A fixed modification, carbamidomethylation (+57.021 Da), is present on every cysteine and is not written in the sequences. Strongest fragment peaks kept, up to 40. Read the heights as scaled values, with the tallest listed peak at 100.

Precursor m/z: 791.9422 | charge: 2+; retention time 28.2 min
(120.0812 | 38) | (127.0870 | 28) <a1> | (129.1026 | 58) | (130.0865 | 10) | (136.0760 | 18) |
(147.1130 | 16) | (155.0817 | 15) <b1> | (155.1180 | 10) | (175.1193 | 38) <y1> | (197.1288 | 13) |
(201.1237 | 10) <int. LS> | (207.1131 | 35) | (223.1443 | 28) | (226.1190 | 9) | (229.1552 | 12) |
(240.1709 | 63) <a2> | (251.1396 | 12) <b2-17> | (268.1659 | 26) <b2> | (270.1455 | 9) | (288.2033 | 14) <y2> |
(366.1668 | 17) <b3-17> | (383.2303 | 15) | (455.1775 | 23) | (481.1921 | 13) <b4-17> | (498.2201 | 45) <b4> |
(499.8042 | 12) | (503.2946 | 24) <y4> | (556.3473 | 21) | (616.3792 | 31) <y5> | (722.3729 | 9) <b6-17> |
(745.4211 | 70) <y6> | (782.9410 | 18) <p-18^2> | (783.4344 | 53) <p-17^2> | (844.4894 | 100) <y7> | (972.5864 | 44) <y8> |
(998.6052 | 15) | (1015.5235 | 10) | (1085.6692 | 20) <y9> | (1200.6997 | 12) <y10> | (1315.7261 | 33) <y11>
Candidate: [Delta:H(2)C(2)]-QLDDLKVELSQLR
Est. probability: 60%

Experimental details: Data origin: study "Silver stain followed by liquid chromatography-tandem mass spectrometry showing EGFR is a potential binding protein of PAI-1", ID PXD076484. Material from Homo sapiens was analysed. Sample conditions: strain: Panc-1; material: pancreatic ductal adenocarcinoma cells; treatment: pull-down with bait Flag-PAI-1; extract: anti-Flag immunoprecipitate. Enzymatic digestion was performed using trypsin. Measured on Q Exactive Plus (HCD).